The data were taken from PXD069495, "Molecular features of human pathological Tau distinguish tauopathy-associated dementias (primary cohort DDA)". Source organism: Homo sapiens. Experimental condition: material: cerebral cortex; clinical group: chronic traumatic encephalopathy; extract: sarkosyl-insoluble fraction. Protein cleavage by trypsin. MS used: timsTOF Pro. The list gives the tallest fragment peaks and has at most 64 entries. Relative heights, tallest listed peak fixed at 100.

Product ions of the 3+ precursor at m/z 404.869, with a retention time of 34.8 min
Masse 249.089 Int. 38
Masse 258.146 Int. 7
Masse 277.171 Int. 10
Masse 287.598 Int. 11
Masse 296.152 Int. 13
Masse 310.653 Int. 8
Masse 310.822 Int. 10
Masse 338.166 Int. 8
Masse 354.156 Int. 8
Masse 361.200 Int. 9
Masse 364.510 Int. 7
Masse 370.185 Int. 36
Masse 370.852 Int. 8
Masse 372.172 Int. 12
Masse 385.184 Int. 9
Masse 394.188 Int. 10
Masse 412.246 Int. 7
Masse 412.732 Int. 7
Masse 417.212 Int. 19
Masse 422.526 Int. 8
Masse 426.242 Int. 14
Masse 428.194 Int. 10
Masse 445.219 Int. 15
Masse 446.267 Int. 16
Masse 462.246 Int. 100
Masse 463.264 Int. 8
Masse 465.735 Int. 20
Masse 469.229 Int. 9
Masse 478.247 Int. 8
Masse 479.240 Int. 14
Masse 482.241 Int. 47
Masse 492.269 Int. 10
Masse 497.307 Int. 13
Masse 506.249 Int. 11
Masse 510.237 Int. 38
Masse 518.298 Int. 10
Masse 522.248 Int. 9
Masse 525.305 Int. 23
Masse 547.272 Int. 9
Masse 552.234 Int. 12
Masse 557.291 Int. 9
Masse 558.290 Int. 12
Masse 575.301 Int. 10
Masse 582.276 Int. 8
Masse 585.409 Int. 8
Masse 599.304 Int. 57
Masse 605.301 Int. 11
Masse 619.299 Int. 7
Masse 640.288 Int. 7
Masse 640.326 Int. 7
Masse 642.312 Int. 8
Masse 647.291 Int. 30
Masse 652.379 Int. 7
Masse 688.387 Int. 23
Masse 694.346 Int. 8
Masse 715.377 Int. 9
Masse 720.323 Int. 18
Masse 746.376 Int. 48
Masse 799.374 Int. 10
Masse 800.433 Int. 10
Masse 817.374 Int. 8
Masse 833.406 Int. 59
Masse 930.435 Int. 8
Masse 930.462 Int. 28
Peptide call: NPAPSFHWTR
Confidence: very high, 99%
Close rivals: none found
Mods: none
Elemental formula: C56H77N17O14
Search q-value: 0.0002
Protein: Neurofascin (NFASC, O94856)
Protein positions: 68-77
Protein's organism: Homo sapiens
Precursor neutral mass: 1211.585 Da
Cleavage: one end was not made by the enzyme
Residues whose order the peaks leave open: N1-A3, T9-R10
Assignments:
417.212  y6++
445.219  y3-NH3
462.246  y3
465.735  y7++
469.229  b8++
582.276  y4-NH3
599.304  y4
746.376  y5
833.406  y6
930.462  y7